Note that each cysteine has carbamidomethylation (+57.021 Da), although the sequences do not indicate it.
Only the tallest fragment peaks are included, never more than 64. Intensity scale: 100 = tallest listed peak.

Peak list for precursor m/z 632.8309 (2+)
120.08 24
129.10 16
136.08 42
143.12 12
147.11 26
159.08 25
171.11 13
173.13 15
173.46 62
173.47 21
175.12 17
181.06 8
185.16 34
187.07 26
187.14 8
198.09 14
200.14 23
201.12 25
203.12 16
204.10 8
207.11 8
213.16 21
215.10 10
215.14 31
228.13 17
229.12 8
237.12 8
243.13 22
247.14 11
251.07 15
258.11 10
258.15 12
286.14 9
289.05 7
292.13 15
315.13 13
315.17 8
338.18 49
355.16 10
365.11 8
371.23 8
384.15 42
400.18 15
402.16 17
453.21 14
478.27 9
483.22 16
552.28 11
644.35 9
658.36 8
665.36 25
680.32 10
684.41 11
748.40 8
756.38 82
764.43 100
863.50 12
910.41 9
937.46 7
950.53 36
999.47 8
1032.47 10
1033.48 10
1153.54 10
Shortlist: {"DAQSVVLVDYR": "toss-up", "DAQSVVIVDYR": "toss-up"}
These differ only by I and L, which have the same mass.
Observed mass: 1263.647 Da
Peak assignments (first sequence):
- 175.12: y1
- 338.18: y2
- 453.21: y3
- 552.28: y4
- 665.36: y5
- 764.43: y6
- 863.50: y7
- 950.53: y8
- 187.07: b2
- 315.13: b3
- 402.16: b4
- 384.15: b4-H2O
- 483.22: b5-H2O
- 159.08: a2
- 315.17: internal-QSV
- 136.08: imm(Y)

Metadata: enzyme=trypsin. Spectra were recorded on Orbitrap Fusion using HCD fragmentation.